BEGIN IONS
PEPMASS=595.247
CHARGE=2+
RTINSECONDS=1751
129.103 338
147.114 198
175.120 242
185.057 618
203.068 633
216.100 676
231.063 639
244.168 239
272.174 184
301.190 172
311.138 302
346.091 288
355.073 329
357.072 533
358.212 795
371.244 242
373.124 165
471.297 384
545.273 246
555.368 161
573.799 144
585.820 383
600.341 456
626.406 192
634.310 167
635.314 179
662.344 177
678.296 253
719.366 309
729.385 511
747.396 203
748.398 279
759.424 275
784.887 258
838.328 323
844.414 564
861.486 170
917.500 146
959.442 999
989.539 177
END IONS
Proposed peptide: DDDDEEIGGPK
Est. probability: 0.99
Modified residues: none | Formula: C47H72N12O24 | Explained intensity: 46% | Cleavages seen: 9 of 10 | Protein: N-alpha-acetyltransferase 15, NatA auxiliary subunit (NAA15, Q9BXJ9) | Location: 629-639 | Species: Homo sapiens | Neutral mass: 1188.479 Da | Order taken from the database: none
What each peak is: {"147.114": "y(1)", "244.168": "y(2)", "301.190": "y(3)", "358.212": "y(4)", "471.297": "y(5)", "600.341": "y(6)", "729.385": "y(7)", "844.414": "y(8)", "959.442": "y(9)", "231.063": "b(2)", "346.091": "b(3)", "129.103": "y(1)-H2O", "203.068": "a(2)"}

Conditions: The sample was obtained from Homo sapiens. Proteolytic enzyme: trypsin. Spectra from Orbitrap Fusion Lumos.